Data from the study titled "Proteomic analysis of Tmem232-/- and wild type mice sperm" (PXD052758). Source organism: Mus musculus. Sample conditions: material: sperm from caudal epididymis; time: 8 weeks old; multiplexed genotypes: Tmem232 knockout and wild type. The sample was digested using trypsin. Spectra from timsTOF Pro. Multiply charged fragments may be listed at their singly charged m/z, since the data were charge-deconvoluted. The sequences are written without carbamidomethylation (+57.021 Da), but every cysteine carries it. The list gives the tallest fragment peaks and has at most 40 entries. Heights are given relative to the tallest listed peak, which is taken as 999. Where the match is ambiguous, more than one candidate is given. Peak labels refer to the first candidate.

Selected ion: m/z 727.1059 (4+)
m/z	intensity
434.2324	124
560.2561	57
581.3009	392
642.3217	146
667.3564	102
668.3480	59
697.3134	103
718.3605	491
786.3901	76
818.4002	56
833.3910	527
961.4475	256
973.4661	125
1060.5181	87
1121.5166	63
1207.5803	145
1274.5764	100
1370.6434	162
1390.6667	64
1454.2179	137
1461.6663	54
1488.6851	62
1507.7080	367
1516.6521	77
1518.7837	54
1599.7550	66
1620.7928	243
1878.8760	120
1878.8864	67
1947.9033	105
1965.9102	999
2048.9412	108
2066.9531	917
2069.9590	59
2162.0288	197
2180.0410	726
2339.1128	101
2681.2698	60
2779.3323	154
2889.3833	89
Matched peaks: 818.4002 (y6) | 1274.5764 (y10) | 1518.7837 (b13) | 2339.1128 (b20) | 560.2561 (y9-H2O²⁺) | 1370.6434 (y11-NH3) | 1507.7080 (y12-NH3)
Peptide call: KPVELGTHLQDYHIHGFDHNFCLK
Confidence in the match: tentative, 60%
Close rivals: none of these - tentative, 40%
Observed mass: 2904.394 Da